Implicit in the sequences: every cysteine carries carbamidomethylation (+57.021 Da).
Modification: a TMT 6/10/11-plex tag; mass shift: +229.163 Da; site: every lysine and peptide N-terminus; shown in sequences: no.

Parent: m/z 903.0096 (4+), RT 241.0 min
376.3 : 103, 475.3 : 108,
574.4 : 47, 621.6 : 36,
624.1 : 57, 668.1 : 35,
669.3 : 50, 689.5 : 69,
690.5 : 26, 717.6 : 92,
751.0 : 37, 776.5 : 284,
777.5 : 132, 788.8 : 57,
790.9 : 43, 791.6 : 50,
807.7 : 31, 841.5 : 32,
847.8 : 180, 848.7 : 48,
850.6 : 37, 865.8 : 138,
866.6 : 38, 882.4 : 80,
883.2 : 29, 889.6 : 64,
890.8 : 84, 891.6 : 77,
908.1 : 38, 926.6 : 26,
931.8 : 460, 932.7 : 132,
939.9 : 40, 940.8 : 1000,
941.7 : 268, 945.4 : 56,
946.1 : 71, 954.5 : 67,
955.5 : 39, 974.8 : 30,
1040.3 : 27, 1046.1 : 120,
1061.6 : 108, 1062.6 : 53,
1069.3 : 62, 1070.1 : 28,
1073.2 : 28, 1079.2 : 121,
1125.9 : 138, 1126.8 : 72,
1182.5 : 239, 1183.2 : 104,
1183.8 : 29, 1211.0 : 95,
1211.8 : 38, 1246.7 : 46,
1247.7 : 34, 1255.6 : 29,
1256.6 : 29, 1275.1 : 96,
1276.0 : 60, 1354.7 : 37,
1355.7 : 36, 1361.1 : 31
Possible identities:
1. GLYGIKEDVFLSVPCILGQN(+0.98)GISDVVK, 85%
2. other, 15%
PTMs: deamidation on N20 | Elemental formula: C156[13C]12H273N34[15N]3O47S | Calculated monoisotopic mass: 3608.0144 Da | Precursor mass error: -1.4 ppm | Share of listed intensity explained: 60% | Bonds covered: 14 of 26 | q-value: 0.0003 | Measured neutral mass: 3608.009 Da | Stretches of unproven order: G1-V9, F10-L11, S12-V13, P14-C15, N20-G21
Peak annotations:
- 376.3: y1
- 475.3: y2
- 574.4: y3
- 689.5: y4
- 690.5: y4 isotope
- 717.6: b9++
- 776.5: y5
- 777.5: y5 isotope
- 847.8: b11++
- 865.8: y14++
- 889.6: y6
- 931.8: b13-H2O++
- 940.8: b13++
- 1061.6: y8
- 1062.6: y8 isotope
- 1069.3: b15++
- 1125.9: b16++
- 1182.5: b17++
- 1211.0: b18++
- 1246.7: y10
- 1247.7: y10 isotope
- 1275.1: b19++

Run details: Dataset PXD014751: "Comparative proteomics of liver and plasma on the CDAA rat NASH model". This sample is of Rattus norvegicus origin. Sample conditions: strain: Han Wistar (RjHan:WI); time: 12 weeks on diet; diet: CDAA and CSAA animals mixed in one TMT plex. Protein cleavage by trypsin. The instrument was Orbitrap Fusion Lumos, and the fragmentation method was CID. Low-resolution MS/MS; allow 0.5 m/z on fragment masses.